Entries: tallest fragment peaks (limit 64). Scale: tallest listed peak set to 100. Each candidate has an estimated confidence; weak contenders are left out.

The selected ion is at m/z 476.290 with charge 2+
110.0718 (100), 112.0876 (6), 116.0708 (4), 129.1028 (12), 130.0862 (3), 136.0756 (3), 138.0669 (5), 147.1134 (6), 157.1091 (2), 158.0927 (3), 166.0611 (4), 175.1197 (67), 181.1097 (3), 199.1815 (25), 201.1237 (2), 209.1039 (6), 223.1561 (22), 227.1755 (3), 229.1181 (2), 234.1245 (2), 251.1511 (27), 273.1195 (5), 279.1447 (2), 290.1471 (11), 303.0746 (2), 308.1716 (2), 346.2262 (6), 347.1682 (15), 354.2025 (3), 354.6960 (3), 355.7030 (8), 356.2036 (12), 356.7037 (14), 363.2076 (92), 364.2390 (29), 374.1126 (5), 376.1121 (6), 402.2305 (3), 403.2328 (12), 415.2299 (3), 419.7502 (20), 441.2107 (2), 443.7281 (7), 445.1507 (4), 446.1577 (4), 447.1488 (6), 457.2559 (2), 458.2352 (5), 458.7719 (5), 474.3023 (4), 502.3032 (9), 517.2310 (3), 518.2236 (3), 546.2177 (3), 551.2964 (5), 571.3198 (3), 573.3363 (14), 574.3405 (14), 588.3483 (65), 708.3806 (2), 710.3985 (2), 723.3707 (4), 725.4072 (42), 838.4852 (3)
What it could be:
1. LLHLKGDR - 0.98
Modifications: none; Elemental formula: C42H74N14O11; Intensity explained: 73%; Cleavages seen: 6 of 7; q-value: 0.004; Observed mass: 950.565 Da
Fragment matches:
110.0718 100 H immonium
112.0876 6 R-NH3 immonium
116.0708 4 ?
129.1028 12 ?
130.0862 3 ?
136.0756 3 ?
138.0669 5 ?
147.1134 6 ?
157.1091 2 y1-H2O
158.0927 3 y1-NH3
166.0611 4 ?
175.1197 67 y1
181.1097 3 ?
199.1815 25 a2
201.1237 2 ?
209.1039 6 ?
223.1561 22 internal LH-CO
227.1755 3 b2
229.1181 2 ?
234.1245 2 ?
251.1511 27 internal LH
273.1195 5 y2-NH3
279.1447 2 ?
290.1471 11 y2
303.0746 2 ?
308.1716 2 ?
346.2262 6 b3-H2O
347.1682 15 y3
354.2025 3 y6-H2O^2
354.6960 3 y6-NH3^2
355.7030 8 ?
356.2036 12 ?
356.7037 14 ?
363.2076 92 y6^2
364.2390 29 b3
374.1126 5 ?
376.1121 6 ?
402.2305 3 ?
403.2328 12 ?
415.2299 3 ?
419.7502 20 y7^2
441.2107 2 ?
443.7281 7 ?
445.1507 4 ?
446.1577 4 ?
447.1488 6 ?
457.2559 2 y4-H2O
458.2352 5 y4-NH3
458.7719 5 ?
474.3023 4 ?
502.3032 9 ?
517.2310 3 ?
518.2236 3 ?
546.2177 3 ?
551.2964 5 ?
571.3198 3 y5-NH3
573.3363 14 ?
574.3405 14 ?
588.3483 65 y5
708.3806 2 y6-NH3
710.3985 2 ?
723.3707 4 ?
725.4072 42 y6
838.4852 3 y7

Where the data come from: Enzyme used for proteolysis: trypsin. How were the ions fragmented? By HCD.